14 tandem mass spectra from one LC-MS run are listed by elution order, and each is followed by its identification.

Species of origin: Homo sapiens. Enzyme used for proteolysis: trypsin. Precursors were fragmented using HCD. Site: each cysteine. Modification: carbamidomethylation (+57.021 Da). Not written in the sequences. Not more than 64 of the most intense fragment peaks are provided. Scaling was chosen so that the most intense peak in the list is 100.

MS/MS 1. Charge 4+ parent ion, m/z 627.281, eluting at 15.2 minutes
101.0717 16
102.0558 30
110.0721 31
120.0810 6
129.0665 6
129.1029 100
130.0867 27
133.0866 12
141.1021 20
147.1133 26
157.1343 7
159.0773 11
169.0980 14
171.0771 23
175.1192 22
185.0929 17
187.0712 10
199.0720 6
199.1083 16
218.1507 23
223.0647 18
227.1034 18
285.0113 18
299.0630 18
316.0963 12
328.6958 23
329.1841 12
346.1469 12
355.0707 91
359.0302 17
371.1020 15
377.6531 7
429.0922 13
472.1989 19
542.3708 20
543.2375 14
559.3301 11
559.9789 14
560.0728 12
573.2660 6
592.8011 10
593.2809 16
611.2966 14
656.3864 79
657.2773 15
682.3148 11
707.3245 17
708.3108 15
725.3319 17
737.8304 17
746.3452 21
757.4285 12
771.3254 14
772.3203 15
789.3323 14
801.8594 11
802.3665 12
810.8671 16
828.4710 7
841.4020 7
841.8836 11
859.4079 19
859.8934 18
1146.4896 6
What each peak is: {"imm(Q)": 101.0717, "a1": 102.0558, "y1-H2O": 129.1029, "y1-NH3": 130.0867, "y1": 147.1133, "a2": 159.0773, "b2": 187.0712, "y2": 218.1507, "b3-H2O": 316.0963, "y3-NH3": 329.1841, "b4-H2O": 472.1989, "b5-H2O": 543.2375, "y14+++": 573.2660, "b6-H2O": 657.2773, "y11++": 682.3148, "b12++": 707.3245, "b7-CH4SO": 725.3319, "y12-NH3++": 737.8304, "y12++": 746.3452, "b7-H2O": 771.3254, "b7": 789.3323, "y13-H2O++": 801.8594, "y13-NH3++": 802.3665, "y13++": 810.8671, "y14++": 859.4079}
Top hit: EGM[+15.9949]RANNPEQNRLSECEEQAK - 0.90

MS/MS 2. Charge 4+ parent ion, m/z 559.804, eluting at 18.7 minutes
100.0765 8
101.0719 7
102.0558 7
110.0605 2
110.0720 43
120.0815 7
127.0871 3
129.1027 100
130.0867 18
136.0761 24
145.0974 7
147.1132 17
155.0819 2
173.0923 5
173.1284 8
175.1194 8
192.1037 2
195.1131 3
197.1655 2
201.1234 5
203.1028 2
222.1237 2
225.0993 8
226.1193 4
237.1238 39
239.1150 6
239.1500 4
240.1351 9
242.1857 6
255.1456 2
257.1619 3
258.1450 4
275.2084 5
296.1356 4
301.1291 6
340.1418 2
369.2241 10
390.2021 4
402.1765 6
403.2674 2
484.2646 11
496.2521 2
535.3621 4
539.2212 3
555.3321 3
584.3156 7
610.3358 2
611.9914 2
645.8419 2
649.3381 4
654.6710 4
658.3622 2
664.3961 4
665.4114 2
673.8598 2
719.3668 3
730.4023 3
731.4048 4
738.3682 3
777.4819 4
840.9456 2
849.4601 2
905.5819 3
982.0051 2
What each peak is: {"imm(Q)": 101.0719, "imm(E)": 102.0558, "imm(H)": 110.0720, "imm(F)": 120.0815, "y1-H2O": 129.1027, "y1-NH3": 130.0867, "imm(Y)": 136.0761, "y1": 147.1132, "a2": 237.1238, "y2": 275.2084, "internal-LEF": 390.2021, "b3": 402.1765, "internal-HTEK": 496.2521, "y4": 535.3621, "b16+++": 654.6710, "y5": 664.3961, "y12-NH3++": 730.4023, "y6": 777.4819, "y7": 905.5819}
Top hit: TYHTEKAEDKQKLEFLKK - 0.90
Further peaks fit a co-eluting peptide: SHAENPTASHVDNEYSQPPR/4 at m/z 559.76, with y1 175.1194, b2 225.0993, b3 296.1356, y3 369.2241, b5 539.2212, y5 584.3156

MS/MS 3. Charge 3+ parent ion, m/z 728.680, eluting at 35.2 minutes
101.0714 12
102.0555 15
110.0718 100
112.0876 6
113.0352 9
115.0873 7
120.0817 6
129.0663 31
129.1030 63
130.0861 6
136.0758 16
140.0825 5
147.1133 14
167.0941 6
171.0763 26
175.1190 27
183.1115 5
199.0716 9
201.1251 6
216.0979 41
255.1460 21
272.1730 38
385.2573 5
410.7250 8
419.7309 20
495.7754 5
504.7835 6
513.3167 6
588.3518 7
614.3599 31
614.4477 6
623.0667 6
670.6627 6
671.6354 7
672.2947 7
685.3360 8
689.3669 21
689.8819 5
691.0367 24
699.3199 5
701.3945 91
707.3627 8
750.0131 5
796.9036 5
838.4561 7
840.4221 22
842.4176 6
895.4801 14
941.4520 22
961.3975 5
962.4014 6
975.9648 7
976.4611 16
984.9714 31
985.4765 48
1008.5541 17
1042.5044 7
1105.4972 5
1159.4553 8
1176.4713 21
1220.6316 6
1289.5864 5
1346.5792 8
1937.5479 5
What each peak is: {"imm(Q)": 101.0714, "imm(E)": 102.0555, "imm(H)": 110.0718, "imm(R-NH3)": 112.0876, "y1": 175.1190, "b2-NH3": 199.0716, "b2": 216.0979, "y2-NH3": 255.1460, "y2": 272.1730, "y3": 385.2573, "y7-H2O++": 410.7250, "y7++": 419.7309, "y9-H2O++": 495.7754, "y9++": 504.7835, "y4": 513.3167, "y5": 614.3599, "y6": 701.3945, "y14++": 796.9036, "y7": 838.4561, "y15++": 840.4221, "y8": 895.4801, "y17++": 941.4520, "y18-H2O++": 975.9648, "y18-NH3++": 976.4611, "y18++": 984.9714, "y18++ isotope": 985.4765, "y9": 1008.5541, "b11-NH3": 1159.4553, "b11": 1176.4713, "y11": 1220.6316, "b13": 1346.5792}
Top hit: TNSSDSERSPDLGHSTQIPR - 0.99

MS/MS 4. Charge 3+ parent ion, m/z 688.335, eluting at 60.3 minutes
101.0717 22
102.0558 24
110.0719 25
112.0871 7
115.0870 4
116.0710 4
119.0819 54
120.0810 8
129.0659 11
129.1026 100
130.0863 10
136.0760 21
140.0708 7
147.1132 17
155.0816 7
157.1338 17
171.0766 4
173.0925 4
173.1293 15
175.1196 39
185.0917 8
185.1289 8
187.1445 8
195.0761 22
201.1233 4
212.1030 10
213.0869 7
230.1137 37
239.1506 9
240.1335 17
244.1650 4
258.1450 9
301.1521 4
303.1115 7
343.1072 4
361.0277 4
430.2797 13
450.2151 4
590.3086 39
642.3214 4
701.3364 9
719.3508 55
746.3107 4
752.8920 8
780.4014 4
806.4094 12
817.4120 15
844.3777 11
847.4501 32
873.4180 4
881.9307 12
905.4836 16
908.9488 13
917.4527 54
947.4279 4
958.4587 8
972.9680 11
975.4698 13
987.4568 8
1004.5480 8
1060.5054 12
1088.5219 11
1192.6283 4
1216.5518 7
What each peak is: {"imm(Q)": 101.0717, "imm(E)": 102.0558, "imm(R-NH3)": 112.0871, "internal-AI-CO": 157.1338, "y1": 175.1196, "internal-AI": 185.1289, "b2-H2O": 212.1030, "b2-NH3": 213.0869, "b2": 230.1137, "internal-KE-H2O": 240.1335, "internal-KE": 258.1450, "b3": 301.1521, "internal-CAA": 303.1115, "y4": 430.2797, "y5": 590.3086, "y6-H2O": 701.3364, "y6": 719.3508, "y12++": 752.8920, "y13++": 817.4120, "b7": 844.3777, "y7": 847.4501, "y14-NH3++": 873.4180, "y14++": 881.9307, "y15-NH3++": 908.9488, "y15++": 917.4527, "y16-NH3++": 972.9680, "a9": 1060.5054, "b9": 1088.5219, "b10": 1216.5518}
Top hit: TQAEEREMIQKECAAIR - 0.90

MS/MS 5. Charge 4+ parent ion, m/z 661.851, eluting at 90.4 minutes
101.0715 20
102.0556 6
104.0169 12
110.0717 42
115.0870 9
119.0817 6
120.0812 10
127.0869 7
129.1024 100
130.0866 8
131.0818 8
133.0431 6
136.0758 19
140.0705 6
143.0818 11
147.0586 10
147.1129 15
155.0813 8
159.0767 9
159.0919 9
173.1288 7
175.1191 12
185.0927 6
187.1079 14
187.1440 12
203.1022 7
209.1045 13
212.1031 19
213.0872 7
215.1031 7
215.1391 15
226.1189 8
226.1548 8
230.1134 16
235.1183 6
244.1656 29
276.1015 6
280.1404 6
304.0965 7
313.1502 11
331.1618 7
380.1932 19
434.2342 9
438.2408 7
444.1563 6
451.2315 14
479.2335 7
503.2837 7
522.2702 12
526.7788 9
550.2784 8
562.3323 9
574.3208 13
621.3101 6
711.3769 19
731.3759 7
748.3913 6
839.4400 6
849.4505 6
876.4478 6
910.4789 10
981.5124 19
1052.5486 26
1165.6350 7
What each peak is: {"imm(Q)": 101.0715, "imm(E)": 102.0556, "imm(H)": 110.0717, "y1-H2O": 129.1024, "y1-NH3": 130.0866, "y1": 147.1129, "internal-AAS-H2O": 212.1031, "a2": 215.1391, "b4++": 226.1189, "y2-H2O": 226.1548, "internal-AAS": 230.1134, "y2": 244.1656, "internal-HAA": 280.1404, "internal-TQT-H2O": 313.1502, "internal-TQT": 331.1618, "b3": 380.1932, "b4": 451.2315, "y5": 503.2837, "b5": 522.2702, "y11++": 526.7788, "y6": 574.3208, "y7": 711.3769, "b15-H2O++": 731.3759, "y15++": 748.3913, "y8": 839.4400, "b8": 849.4505, "y9": 910.4789, "y10": 981.5124, "y11": 1052.5486, "y12": 1165.6350}
Top hit: LEHAAKQAAASATQTIAAAQHAASTPK - 0.99

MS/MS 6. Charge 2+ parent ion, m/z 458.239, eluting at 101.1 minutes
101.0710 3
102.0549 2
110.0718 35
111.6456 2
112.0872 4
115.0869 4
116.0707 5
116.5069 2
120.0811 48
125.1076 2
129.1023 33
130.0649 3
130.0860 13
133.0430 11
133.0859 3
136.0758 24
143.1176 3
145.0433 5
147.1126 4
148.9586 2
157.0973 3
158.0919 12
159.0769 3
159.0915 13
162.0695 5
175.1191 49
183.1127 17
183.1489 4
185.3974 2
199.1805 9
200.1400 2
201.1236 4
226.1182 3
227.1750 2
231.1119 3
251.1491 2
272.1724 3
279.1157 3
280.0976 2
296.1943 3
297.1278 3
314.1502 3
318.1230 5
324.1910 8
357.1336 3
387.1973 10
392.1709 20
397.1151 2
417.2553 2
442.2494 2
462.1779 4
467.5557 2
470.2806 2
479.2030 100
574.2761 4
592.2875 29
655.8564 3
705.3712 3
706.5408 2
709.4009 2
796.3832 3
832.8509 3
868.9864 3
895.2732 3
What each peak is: {"imm(Q)": 101.0710, "imm(R-NH3)": 112.0872, "imm(C(cam))": 133.0430, "y1-NH3": 158.0919, "y1": 175.1191, "a2": 183.1127, "internal-LL-CO": 199.1805, "internal-LS": 201.1236, "internal-LL": 227.1750, "a3": 296.1943, "y2-NH3": 318.1230, "b3": 324.1910, "y3": 392.1709, "y4-NH3": 462.1779, "y4": 479.2030, "y5-H2O": 574.2761, "y5": 592.2875, "y6": 705.3712}
Top hit: [-17.0265]-QVLLSGCR - 0.99

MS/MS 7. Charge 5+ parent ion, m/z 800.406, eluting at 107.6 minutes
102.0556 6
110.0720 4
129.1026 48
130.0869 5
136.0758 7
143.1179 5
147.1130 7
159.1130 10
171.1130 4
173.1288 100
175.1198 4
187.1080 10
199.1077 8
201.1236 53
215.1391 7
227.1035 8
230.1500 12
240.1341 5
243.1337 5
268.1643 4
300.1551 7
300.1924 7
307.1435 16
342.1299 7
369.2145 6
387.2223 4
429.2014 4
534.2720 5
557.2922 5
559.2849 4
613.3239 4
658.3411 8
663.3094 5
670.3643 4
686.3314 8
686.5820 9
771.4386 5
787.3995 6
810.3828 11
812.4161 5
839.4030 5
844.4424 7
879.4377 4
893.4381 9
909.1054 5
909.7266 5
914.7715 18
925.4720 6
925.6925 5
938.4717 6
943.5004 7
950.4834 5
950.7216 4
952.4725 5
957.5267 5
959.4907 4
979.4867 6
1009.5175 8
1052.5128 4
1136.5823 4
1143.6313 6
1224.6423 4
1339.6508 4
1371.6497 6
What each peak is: {"imm(E)": 102.0556, "y1-H2O": 129.1026, "y1-NH3": 130.0869, "internal-GL-CO": 143.1179, "y1": 147.1130, "internal-VS-CO": 159.1130, "internal-GL": 171.1130, "a2": 173.1288, "internal-VS": 187.1080, "internal-PE-CO": 199.1077, "b2": 201.1236, "internal-LE-CO": 215.1391, "internal-PE": 227.1035, "internal-TK": 230.1500, "internal-LE": 243.1337, "internal-EGL": 300.1551, "b3": 300.1924, "y2": 307.1435, "internal-PED": 342.1299, "b4-H2O": 369.2145, "b4": 387.2223, "internal-EGLE": 429.2014, "y4": 534.2720, "y5": 663.3094, "y6": 810.3828, "y20+++": 839.4030, "y14++": 879.4377, "y22+++": 914.7715, "b24+++": 925.4720, "y7": 938.4717, "y23+++": 952.4725, "y8": 1009.5175, "y18++": 1136.5823, "b11": 1143.6313, "y10": 1224.6423, "y22-CH4SO++": 1339.6508, "y22++": 1371.6497}
Top hit: SLVSVTKEGLELPEDEEEKKKM[+15.9949]EESKAKFENLCK - 0.90

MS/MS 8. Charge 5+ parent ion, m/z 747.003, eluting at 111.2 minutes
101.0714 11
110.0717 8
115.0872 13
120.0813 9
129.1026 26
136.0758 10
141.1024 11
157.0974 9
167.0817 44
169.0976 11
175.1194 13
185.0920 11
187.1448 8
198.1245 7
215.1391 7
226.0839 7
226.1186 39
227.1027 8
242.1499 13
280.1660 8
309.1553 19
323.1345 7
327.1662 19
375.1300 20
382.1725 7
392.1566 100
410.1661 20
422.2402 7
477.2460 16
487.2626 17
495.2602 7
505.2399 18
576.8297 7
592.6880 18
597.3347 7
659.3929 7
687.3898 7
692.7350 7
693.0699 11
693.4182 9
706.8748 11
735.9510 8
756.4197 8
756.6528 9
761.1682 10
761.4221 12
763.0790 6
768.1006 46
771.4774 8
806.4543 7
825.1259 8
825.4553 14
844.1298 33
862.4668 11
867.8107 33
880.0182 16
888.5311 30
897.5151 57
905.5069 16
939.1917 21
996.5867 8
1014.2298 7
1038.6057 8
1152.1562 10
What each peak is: {"imm(Q)": 101.0714, "imm(H)": 110.0717, "internal-PA-CO": 141.1024, "internal-PS-CO": 157.0974, "internal-PS-H2O": 167.0817, "internal-PA": 169.0976, "y1": 175.1194, "internal-PS": 185.0920, "internal-TL-CO": 187.1448, "internal-PQ-CO": 198.1245, "internal-TL": 215.1391, "b2": 226.0839, "internal-PQ": 226.1186, "internal-PE": 227.1027, "internal-LAG": 242.1499, "internal-PQT-H2O": 309.1553, "b3": 323.1345, "internal-PQT": 327.1662, "a4": 382.1725, "b4-H2O": 392.1566, "b4": 410.1661, "internal-PAPQT": 495.2602, "b5-H2O": 505.2399, "y16+++": 592.6880, "y19+++": 692.7350, "y19+++ isotope": 693.0699, "y13++": 735.9510, "y21+++": 768.1006, "y14++": 771.4774, "y23+++": 825.1259, "y23+++ isotope": 825.4553, "y24+++": 844.1298, "y25+++": 867.8107, "y16-NH3++": 880.0182, "y16++": 888.5311, "y26+++": 905.5069, "y27+++": 939.1917, "y29+++": 1014.2298, "y19++": 1038.6057}
Top hit: [-17.0265]-QNPSLPAPQTLAGGNPETAQPHAGTLPRPRPVPKPR - 0.90

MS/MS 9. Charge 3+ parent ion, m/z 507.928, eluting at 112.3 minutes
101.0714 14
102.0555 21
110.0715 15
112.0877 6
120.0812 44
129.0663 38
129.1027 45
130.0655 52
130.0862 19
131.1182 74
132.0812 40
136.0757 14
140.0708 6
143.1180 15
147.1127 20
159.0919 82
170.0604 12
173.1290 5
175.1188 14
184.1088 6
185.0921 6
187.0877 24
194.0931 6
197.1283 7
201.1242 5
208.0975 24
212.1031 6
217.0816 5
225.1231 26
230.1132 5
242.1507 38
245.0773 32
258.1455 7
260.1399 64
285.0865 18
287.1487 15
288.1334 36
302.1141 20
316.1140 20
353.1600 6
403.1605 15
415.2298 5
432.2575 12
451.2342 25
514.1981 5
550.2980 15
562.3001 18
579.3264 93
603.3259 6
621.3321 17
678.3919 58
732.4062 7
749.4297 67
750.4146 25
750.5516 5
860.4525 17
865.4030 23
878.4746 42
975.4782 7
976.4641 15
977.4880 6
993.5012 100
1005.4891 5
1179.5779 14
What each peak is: {"imm(Q)": 101.0714, "imm(E)": 102.0555, "imm(R-NH3)": 112.0877, "imm(F)": 120.0812, "y1-H2O": 129.1027, "y1-NH3": 130.0862, "y1": 147.1127, "imm(W)": 159.0919, "internal-QT-H2O": 212.1031, "internal-DE-CO": 217.0816, "b2-NH3": 225.1231, "internal-QT": 230.1132, "b2": 242.1507, "internal-DE": 245.0773, "y2-H2O": 258.1455, "internal-TW-CO": 260.1399, "internal-TW": 288.1334, "internal-WD": 302.1141, "internal-DEA": 316.1140, "internal-TWD": 403.1605, "y3-NH3": 415.2298, "y3": 432.2575, "y4-NH3": 562.3001, "y4": 579.3264, "y5": 678.3919, "y6-NH3": 732.4062, "y6": 749.4297, "y7-H2O": 860.4525, "y7": 878.4746, "y8-H2O": 975.4782, "y8-NH3": 976.4641, "y8": 993.5012, "y9": 1179.5779}
Top hit: LQTWDEAVFREK - 0.99

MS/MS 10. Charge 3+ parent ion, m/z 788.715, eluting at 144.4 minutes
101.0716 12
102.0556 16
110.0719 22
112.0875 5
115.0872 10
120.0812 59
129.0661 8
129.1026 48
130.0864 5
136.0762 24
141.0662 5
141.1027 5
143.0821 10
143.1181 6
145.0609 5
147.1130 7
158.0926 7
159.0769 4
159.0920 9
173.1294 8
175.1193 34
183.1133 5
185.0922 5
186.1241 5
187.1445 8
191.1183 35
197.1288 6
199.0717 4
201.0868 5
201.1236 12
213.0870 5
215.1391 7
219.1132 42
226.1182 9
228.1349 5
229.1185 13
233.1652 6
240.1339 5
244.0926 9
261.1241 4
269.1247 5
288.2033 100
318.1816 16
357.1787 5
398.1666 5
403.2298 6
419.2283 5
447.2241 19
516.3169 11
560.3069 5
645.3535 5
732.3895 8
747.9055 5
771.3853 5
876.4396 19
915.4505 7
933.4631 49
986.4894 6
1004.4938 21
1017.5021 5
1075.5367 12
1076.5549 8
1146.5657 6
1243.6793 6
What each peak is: {"imm(Q)": 101.0716, "imm(E)": 102.0556, "imm(R-NH3)": 112.0875, "internal-AA-CO": 115.0872, "imm(F)": 120.0812, "internal-AG": 129.0661, "internal-GT-H2O": 141.0662, "internal-AA": 143.0821, "internal-GS": 145.0609, "y1-NH3": 158.0926, "internal-GT": 159.0769, "y1": 175.1193, "a2": 191.1183, "internal-EA": 201.0868, "internal-VE-CO": 201.1236, "b2": 219.1132, "internal-IN": 228.1349, "internal-VE": 229.1185, "internal-NE": 244.0926, "y2": 288.2033, "b3": 318.1816, "internal-EIN": 357.1787, "y3": 403.2298, "a4": 419.2283, "b4": 447.2241, "y4": 516.3169, "b5": 560.3069, "y5": 645.3535, "y6": 732.3895, "y8": 876.4396, "y9-H2O": 915.4505, "y9": 933.4631, "y10-H2O": 986.4894, "y10": 1004.4938, "y11": 1075.5367, "y12": 1146.5657}
Top hit: AFVEINEQGTEAAAGSGSEIDIR - 0.99

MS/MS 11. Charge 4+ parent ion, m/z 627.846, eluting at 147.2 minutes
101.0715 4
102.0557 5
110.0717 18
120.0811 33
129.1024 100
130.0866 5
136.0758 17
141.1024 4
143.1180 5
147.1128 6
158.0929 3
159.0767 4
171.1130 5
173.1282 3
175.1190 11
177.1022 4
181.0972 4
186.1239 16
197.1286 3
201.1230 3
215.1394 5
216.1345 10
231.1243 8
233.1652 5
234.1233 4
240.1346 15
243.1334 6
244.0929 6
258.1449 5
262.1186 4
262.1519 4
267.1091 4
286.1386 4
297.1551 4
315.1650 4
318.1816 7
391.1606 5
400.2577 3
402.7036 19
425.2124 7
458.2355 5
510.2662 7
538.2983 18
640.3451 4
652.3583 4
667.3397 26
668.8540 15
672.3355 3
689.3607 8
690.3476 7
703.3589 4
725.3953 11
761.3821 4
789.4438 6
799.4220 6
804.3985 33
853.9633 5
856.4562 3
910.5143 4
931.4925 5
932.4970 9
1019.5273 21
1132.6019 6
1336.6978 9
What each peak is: {"imm(E)": 102.0557, "imm(H)": 110.0717, "imm(F)": 120.0811, "imm(Y)": 136.0758, "b3-H2O++": 141.1024, "a2": 143.1180, "y1-NH3": 158.0929, "b2": 171.1130, "internal-IS-CO": 173.1282, "y1": 175.1190, "internal-GK": 186.1239, "internal-IS": 201.1230, "internal-IE-CO": 215.1394, "internal-SK": 216.1345, "internal-NF-CO": 234.1233, "internal-KE-H2O": 240.1346, "internal-IE": 243.1334, "internal-EN": 244.0929, "internal-KE": 258.1449, "internal-NF": 262.1186, "y2": 262.1519, "internal-HE": 267.1091, "internal-GKE-H2O": 297.1551, "internal-GKE": 315.1650, "internal-LGF": 318.1816, "internal-ENF": 391.1606, "y6++": 402.7036, "y3": 425.2124, "y7-NH3++": 458.2355, "y8++": 510.2662, "y4": 538.2983, "y10++": 640.3451, "y5": 667.3397, "y11++": 668.8540, "b6-NH3": 672.3355, "b6": 689.3607, "y12++": 725.3953, "y13++": 789.4438, "y6": 804.3985, "y14++": 853.9633, "y15++": 910.5143, "b8": 931.4925, "y7": 932.4970, "y8": 1019.5273, "y9": 1132.6019, "y11": 1336.6978}
Top hit: IGKENFIEKLGFISKHELYSR - 0.99

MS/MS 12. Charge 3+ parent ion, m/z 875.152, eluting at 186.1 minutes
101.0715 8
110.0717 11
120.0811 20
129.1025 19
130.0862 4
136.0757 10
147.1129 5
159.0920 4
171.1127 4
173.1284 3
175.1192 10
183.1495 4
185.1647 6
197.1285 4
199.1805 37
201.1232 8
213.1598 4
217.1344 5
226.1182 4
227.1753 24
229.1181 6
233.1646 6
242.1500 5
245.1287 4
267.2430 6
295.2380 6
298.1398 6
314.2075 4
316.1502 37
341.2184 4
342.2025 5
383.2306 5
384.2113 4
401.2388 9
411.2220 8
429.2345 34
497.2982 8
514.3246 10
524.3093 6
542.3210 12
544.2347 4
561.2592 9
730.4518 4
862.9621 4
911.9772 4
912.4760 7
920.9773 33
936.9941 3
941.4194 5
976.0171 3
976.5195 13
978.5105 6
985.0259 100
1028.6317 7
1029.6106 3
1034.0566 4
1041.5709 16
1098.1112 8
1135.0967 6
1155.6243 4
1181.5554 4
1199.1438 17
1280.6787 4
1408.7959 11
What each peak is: {"imm(Q)": 101.0715, "imm(F)": 120.0811, "y1-H2O": 129.1025, "y1-NH3": 130.0862, "y1": 147.1129, "internal-LS-CO": 173.1284, "a2": 199.1805, "internal-LS": 201.1232, "internal-PF-CO": 217.1344, "b2": 227.1753, "internal-DL": 229.1181, "internal-QL": 242.1500, "internal-PF": 245.1287, "internal-LSD-H2O": 298.1398, "b3": 314.2075, "internal-LSD": 316.1502, "internal-DLL": 342.2025, "a4": 401.2388, "b4-H2O": 411.2220, "b4": 429.2345, "a5": 514.3246, "b5-H2O": 524.3093, "b5": 542.3210, "internal-PFCR": 561.2592, "y7": 730.4518, "y16++": 862.9621, "y18-H2O++": 976.0171, "y18-NH3++": 976.5195, "y18++": 985.0259, "y10": 1028.6317, "y19++": 1041.5709, "y20++": 1098.1112, "y21++": 1155.6243, "y22++": 1199.1438, "y14": 1408.7959}
Top hit: ILSDLLPFCRPGPEGQLAATALRK - 0.90

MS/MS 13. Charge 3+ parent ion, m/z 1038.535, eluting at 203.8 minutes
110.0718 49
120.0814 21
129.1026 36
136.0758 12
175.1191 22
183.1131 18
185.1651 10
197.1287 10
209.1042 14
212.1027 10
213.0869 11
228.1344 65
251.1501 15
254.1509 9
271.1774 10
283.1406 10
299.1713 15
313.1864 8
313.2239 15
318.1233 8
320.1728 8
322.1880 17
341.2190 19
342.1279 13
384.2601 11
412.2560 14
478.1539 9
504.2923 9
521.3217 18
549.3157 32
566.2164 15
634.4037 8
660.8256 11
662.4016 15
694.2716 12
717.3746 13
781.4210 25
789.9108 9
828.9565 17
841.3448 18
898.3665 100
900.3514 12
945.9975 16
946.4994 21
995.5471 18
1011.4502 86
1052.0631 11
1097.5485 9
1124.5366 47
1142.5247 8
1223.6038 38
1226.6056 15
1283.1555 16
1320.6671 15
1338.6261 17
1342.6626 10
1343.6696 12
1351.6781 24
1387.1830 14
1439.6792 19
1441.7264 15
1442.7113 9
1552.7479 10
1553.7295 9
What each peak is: {"imm(H)": 110.0718, "imm(F)": 120.0814, "y1": 175.1191, "internal-AH": 209.1042, "b3": 228.1344, "internal-HL": 251.1501, "a4": 313.2239, "y2-NH3": 318.1233, "internal-LAH": 322.1880, "b4": 341.2190, "a5": 384.2601, "b5": 412.2560, "y3-NH3": 478.1539, "a6": 521.3217, "b6": 549.3157, "y4": 566.2164, "a7": 634.4037, "b12++": 660.8256, "b7": 662.4016, "y5": 694.2716, "b13++": 717.3746, "b14++": 781.4210, "b15-H2O++": 828.9565, "y6": 841.3448, "y7": 898.3665, "b17++": 945.9975, "b17++ isotope": 946.4994, "b18++": 995.5471, "y8": 1011.4502, "b19++": 1052.0631, "y18++": 1097.5485, "y9": 1124.5366, "y10": 1223.6038, "y20++": 1226.6056, "y21++": 1283.1555, "b12": 1320.6671, "y11": 1338.6261, "y22-H2O++": 1342.6626, "y22++": 1351.6781, "y23++": 1387.1830, "y12": 1439.6792, "y13": 1552.7479}
Top hit: AGVLAHLEEERDLKITDVIIGFQACCR - 0.99

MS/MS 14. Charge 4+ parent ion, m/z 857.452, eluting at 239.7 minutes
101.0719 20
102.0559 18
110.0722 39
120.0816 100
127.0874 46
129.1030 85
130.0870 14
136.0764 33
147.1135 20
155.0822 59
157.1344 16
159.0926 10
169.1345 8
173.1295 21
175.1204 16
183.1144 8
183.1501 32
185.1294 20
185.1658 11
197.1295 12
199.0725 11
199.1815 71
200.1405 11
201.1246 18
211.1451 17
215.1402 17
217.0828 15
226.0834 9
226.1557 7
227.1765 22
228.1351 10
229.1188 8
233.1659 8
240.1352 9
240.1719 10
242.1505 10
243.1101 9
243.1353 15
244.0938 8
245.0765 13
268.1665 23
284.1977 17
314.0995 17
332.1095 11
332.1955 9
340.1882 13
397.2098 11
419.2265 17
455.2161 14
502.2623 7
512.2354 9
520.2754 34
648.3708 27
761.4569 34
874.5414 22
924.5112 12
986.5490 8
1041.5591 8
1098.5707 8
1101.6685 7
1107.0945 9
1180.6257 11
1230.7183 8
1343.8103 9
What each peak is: {"imm(Q)": 101.0719, "imm(E)": 102.0559, "imm(H)": 110.0722, "imm(F)": 120.0816, "internal-GP-CO": 127.0874, "y1-H2O": 129.1030, "y1-NH3": 130.0870, "y1": 147.1135, "internal-GP": 155.0822, "internal-PL-CO": 183.1501, "internal-SE-H2O": 199.0725, "a2": 199.1815, "internal-NI-CO": 200.1405, "internal-PL": 211.1451, "internal-LE-CO": 215.1402, "internal-SE": 217.0828, "b2": 227.1765, "internal-NI": 228.1351, "internal-NQ": 243.1101, "internal-LE": 243.1353, "internal-QD": 244.0938, "internal-ED": 245.0765, "internal-IGP": 268.1665, "b3": 284.1977, "internal-EDS-H2O": 314.0995, "internal-EDS": 332.1095, "y3": 332.1955, "internal-PLE": 340.1882, "internal-GPLE": 397.2098, "y4": 419.2265, "internal-PLED": 455.2161, "y5-H2O": 502.2623, "y5": 520.2754, "y6": 648.3708, "y7": 761.4569, "y8": 874.5414, "y18-NH3++": 1041.5591, "y19-NH3++": 1098.5707, "y10": 1101.6685, "y19++": 1107.0945, "y20++": 1180.6257, "y11": 1230.7183, "y12": 1343.8103}
Top hit: IIGPLEDSELFNQDDFHLLENIILKTSGQK - 0.90